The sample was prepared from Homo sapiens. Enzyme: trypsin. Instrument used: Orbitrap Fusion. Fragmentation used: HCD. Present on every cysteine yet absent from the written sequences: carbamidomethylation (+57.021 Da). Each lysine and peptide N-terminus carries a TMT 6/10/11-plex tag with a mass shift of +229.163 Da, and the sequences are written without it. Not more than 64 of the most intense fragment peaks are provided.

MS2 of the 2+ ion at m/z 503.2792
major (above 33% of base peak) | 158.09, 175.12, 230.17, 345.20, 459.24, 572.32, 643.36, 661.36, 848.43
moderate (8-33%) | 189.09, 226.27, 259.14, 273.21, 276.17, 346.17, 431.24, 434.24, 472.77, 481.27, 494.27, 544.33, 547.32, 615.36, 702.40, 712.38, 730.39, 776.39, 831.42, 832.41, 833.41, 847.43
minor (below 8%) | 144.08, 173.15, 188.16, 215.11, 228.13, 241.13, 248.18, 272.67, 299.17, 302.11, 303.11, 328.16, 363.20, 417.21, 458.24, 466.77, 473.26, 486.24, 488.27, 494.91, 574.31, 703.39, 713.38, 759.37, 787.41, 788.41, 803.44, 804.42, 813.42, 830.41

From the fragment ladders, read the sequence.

The precursor ion (m/z 503.2792, charge 2+) has a neutral mass of 1004.544 Da.

Beginning at water plus a proton (19.018), read the y ions from the C-terminus:
y1 175.12: +156.10 = R
y2 276.17: +101.05 = T
y3 363.20: +87.03 = S
y4 434.24: +71.04 = A
y5 547.32: +113.08 = L/I
y6 661.36: +114.04 = N
Intact peptide (MH+) less the final y ion: 344.19 = D with the terminal +229.16

Beginning at a proton (1.007), read the b ions from the N-terminus:
b1 345.20: +344.19 = D with the terminal +229.16
b2 459.24: +114.04 = N
b3 572.32: +113.08 = L/I
b4 643.36: +71.04 = A
b5 730.39: +87.03 = S
Going from the last b ion to the whole peptide (MH+ minus water): 257.15 = maybe R + T; order not shown

The matched peptide reads DNLASTR and has a calculated mass of 1004.545 Da. The steps do not tell L from I, so the letters chosen there are not shown by the ladders.

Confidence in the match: firm
Fragment annotation:
  158.09 y1-NH3
  175.12 y1
  189.09 internal ST
  228.13 internal NL
  230.17 tag ion
  259.14 y2-NH3
  276.17 y2
  299.17 internal NLA
  345.20 b1
  346.17 y3-NH3
  363.20 y3
  417.21 y4-NH3
  431.24 a2
  434.24 y4
  459.24 b2
  494.27 parent-H2O²⁺
  544.33 a3
  547.32 y5
  572.32 b3
  615.36 a4
  643.36 b4
  661.36 y6
  702.40 a5
  712.38 b5-H2O
  730.39 b5